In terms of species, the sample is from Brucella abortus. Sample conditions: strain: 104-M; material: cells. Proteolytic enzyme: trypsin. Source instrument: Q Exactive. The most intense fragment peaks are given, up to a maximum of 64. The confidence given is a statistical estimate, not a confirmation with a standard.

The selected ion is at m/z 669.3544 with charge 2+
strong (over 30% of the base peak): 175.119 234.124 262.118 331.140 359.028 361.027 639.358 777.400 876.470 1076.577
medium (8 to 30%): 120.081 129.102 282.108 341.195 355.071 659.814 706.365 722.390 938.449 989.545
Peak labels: F immonium (120.081), y1-H2O (129.102), a2 (234.124), b2 (262.118), b3-H2O (331.140), y3 (341.195), y6 (706.365), y7 (777.400), y8 (876.470), y9 (989.545), y10 (1076.577)
Ranking: {"NFSIVAHIDHGK": 0.99}
Modifications: none | Chemical formula: C60H92N18O17 | Monoisotopic mass: 1336.6888 Da | Error: +4.1 ppm | Share of listed intensity explained: 54% | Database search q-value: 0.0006 | Neutral mass: 1336.694 Da